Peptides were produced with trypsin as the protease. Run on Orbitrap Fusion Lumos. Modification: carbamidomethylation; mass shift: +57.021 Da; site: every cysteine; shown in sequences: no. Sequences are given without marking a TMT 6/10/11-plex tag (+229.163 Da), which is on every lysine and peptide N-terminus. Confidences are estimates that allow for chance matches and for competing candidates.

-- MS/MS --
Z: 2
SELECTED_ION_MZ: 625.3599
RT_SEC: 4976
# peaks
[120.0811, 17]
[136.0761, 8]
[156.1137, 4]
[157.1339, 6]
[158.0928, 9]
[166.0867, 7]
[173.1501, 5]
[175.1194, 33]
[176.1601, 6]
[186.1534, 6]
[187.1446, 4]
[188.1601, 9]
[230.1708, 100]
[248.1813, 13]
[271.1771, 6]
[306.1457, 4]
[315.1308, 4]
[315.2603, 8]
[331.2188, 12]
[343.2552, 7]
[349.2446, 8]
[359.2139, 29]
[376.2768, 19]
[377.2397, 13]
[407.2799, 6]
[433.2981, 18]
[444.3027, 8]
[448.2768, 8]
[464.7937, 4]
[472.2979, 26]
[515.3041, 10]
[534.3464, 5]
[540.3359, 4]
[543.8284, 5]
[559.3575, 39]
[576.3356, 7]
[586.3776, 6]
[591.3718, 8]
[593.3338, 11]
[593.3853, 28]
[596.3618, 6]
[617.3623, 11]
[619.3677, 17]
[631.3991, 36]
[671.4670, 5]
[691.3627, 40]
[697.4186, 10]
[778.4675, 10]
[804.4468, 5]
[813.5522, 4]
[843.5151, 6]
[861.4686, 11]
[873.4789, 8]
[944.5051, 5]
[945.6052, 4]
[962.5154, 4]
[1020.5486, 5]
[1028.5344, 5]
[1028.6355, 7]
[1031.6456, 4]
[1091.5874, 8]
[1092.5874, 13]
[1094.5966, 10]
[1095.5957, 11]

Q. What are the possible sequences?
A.
  FAQDLGTLR - firm, 99%

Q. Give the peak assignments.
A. 120.0811 -> imm F; 158.0928 -> y1-NH3; 175.1194 -> y1; 230.1708 -> intact tag; 271.1771 -> y2-NH3; 315.1308 -> int. AQD; 349.2446 -> a1; 377.2397 -> b1; 448.2768 -> b2; 559.3575 -> y5; 576.3356 -> b3; 691.3627 -> b4; 804.4468 -> b5; 861.4686 -> b6; 873.4789 -> y8; 944.5051 -> b7-H2O; 962.5154 -> b7

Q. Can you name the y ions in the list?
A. y1, y5 and y8.

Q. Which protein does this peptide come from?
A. Glial fibrillary acidic protein (Gfap, P03995), residues 141 to 149.

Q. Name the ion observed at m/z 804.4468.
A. It is b5 at m/z 804.4468: the first 5 residues (FAQDL), charge 1+.